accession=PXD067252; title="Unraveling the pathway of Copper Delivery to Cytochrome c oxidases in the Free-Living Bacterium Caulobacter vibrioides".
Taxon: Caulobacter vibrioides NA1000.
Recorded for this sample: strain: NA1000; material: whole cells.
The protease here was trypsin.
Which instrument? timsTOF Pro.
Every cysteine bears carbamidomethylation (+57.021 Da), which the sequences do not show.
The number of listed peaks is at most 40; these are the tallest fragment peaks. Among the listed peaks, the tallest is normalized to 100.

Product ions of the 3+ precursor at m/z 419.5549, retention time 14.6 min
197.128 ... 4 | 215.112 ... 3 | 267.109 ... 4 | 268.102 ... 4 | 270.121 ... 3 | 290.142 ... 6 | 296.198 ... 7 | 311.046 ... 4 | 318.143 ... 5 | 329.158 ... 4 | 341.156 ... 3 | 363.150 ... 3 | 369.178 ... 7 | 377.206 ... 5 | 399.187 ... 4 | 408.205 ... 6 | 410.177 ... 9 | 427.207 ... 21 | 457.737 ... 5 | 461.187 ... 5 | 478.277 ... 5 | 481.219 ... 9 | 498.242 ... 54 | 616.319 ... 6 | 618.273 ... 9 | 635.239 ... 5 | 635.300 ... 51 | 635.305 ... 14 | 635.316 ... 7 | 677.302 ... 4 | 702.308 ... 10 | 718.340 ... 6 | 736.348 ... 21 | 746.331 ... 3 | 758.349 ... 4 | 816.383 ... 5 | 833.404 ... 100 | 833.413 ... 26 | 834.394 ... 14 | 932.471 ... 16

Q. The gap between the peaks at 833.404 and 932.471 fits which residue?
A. The gap amounts to 99.067; the matching residue is valine (V) at residue mass 99.068.

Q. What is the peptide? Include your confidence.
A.
1. GAPVVPTHAHDR, probability 0.99

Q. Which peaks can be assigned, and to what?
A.
| m/z | ion |
|---|---|
| 427.207 | y3 |
| 498.242 | y4 |
| 635.300 | y5 |
| 736.348 | y6 |
| 833.404 | y7 |
| 932.471 | y8 |
| 410.177 | y3-NH3 |
| 481.219 | y4-NH3 |
| 618.273 | y5-NH3 |
| 718.340 | y6-H2O |
| 457.737 | y8-H2O 2+ |
| 197.128 | int PV |
| 296.198 | int PVV |
| 461.187 | int HAHD |

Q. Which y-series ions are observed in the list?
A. y3, y4, y5, y6, y7 and y8.

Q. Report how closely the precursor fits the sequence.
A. The mass error is +0.6 ppm, as the calculated m/z is 419.5547.

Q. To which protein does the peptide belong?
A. ATP-grasp domain protein (CCNA_03848, A0A0H3CDC5), residues 107 to 118.

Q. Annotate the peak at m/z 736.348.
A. That peak, m/z 736.348, is y6: the last 6 residues (THAHDR), charge 1+.